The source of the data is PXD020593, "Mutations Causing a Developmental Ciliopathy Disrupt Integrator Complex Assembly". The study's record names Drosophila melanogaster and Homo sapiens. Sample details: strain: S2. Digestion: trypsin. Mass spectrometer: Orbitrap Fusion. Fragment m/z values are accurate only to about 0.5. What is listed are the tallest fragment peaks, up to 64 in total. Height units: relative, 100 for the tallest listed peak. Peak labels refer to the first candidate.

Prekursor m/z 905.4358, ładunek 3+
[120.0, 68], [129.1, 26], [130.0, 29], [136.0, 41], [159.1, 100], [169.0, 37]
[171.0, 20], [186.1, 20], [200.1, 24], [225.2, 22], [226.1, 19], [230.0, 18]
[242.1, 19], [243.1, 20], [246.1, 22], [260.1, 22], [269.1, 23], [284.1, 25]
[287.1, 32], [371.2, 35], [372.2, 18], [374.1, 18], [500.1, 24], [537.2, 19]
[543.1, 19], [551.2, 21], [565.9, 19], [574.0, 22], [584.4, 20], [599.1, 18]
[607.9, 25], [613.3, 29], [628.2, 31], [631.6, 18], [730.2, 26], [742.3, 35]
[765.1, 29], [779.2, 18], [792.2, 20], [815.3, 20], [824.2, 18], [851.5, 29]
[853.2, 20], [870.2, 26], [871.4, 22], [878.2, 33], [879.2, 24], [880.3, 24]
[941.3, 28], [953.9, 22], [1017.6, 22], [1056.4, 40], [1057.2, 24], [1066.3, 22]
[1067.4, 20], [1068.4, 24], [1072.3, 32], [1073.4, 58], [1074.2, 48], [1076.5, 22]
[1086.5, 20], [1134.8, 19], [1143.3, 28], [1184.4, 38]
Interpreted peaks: 284.1 -> y2+ | 371.2 -> y3+ | 186.1 -> y3++ | 500.1 -> y4+ | 613.3 -> y5+ | 742.3 -> y6+ | 870.2 -> y7+ | 941.3 -> y8+ | 1056.4 -> y9+ | 1184.4 -> y10+ | 1086.5 -> y17++ | 171.0 -> b2+ | 543.1 -> b5+ | 130.0 -> y1-NH3+ | 1066.3 -> b9-H2O+ | 878.2 -> b14-H2O++ | 242.1 -> a3+ | 120.0 -> immonium F | 136.0 -> immonium Y | 159.1 -> immonium W | 1057.2 -> y9+ iso1
First choice: IGVC[Carbamidomethyl]LNYYTFWLQDAQELESHK 0.99
Modified residues: carbamidomethylation on C4; Formula: C124H180N30O37S; Backbone bonds with an ion: 11 of 21; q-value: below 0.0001; Protein: DNA-binding protein Ets97D (Ets97D, Q04688); Position in protein: 67-88; Neutral mass: 2713.286 Da